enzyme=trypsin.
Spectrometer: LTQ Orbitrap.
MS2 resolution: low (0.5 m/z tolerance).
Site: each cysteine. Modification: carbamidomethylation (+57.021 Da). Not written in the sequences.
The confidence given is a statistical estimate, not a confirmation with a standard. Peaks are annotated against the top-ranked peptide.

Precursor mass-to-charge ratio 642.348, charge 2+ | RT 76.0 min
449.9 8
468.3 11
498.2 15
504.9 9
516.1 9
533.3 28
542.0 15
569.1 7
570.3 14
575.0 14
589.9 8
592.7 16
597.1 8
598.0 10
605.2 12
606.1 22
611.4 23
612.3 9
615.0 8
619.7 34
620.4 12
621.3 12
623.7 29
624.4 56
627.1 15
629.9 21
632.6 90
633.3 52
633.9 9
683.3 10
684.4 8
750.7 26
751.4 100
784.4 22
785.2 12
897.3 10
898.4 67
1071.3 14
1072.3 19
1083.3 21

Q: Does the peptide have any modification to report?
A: Reportable modification: yes; a heavy SILAC label on R11.

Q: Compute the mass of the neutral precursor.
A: 1282.681 Da [(m/z − 1.00728) × 2].

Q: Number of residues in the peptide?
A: The peptide is 11 residues long.

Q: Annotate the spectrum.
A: 468.3 y_4, 751.4 y_6, 898.4 y_7, 449.9 y_7(2+), 1083.3 y_9, 533.3 b_5, 633.3 prec-18(2+)

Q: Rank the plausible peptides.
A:
* VTGQFPWSSLR(+6.02): 99%

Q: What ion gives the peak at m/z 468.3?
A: That peak, m/z 468.3, is y_4: the last 4 residues (SSLR), charge 1+.

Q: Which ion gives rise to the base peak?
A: The ion at m/z 751.4 is y_6, corresponding to the last 6 residues (PWSSLR), charge 1+.

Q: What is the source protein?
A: Sorting and assembly machinery component 50 homolog (Samm50, Q8BGH2), residues 195 to 205.

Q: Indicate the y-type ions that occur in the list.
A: y4, y6, y7 and y9.